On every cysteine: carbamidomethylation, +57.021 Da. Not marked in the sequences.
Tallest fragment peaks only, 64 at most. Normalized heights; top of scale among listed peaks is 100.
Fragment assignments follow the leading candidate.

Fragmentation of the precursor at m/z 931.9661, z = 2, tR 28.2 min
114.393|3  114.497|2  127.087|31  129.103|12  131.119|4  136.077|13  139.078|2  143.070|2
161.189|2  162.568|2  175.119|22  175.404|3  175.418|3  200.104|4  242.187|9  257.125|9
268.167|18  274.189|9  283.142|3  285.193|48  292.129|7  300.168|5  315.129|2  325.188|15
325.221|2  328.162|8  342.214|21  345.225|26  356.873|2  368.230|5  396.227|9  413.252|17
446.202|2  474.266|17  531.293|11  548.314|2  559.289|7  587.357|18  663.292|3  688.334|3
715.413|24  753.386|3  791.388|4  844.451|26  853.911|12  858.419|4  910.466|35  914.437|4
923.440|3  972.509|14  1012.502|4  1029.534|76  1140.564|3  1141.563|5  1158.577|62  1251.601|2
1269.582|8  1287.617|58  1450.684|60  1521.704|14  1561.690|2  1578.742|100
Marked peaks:
- 175.119: y1
- 274.189: y2
- 345.225: y3
- 474.266: y4
- 587.357: y5
- 715.413: y6
- 844.451: y7
- 972.509: y8
- 1029.534: y9
- 1158.577: y10
- 1287.617: y11
- 1450.684: y12
- 1521.704: y13
- 1578.742: y14
- 285.193: b2
- 342.214: b3
- 413.252: b4
- 1012.502: y9-NH3
- 1140.564: y10-H2O
- 1141.563: y10-NH3
- 268.167: b2-NH3
- 325.188: b3-NH3
- 396.227: b4-NH3
- 559.289: b5-NH3
- 688.334: b6-NH3
- 292.129: internal GAY
- 300.168: internal K[Carbamyl]GA
- 315.129: internal EGQ
- 136.077: imm Y
Assignment: LK[Carbamyl]GAYEEGQEQLEAVR - good
Modified residues: carbamylation on K2
Chemical formula: C79H127N23O29
Calculated monoisotopic mass: 1861.9170 Da
Error: +0.3 ppm
Matched intensity: 78%
Bonds covered: 14 of 15
Protein match: Myosin heavy chain, muscle (ANN_16030, A0ABQ8SHU0)
Observed mass: 1861.918 Da

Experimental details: The sample was prepared from Periplaneta americana. Brain lysate in urea/thiourea buffer, TCEP/DTT reduction, trypsin digestion, desalting; EASY-nLC 1200 with PepMap C18 50 cm column, 60 min gradient; Q Exactive Plus Orbitrap, m/z 350-2000. Recorded for this sample: material: brain tissue; treatment: commercial pesticide (Laxman Rekha). Cleavage enzyme: trypsin. The fragments were produced by HCD.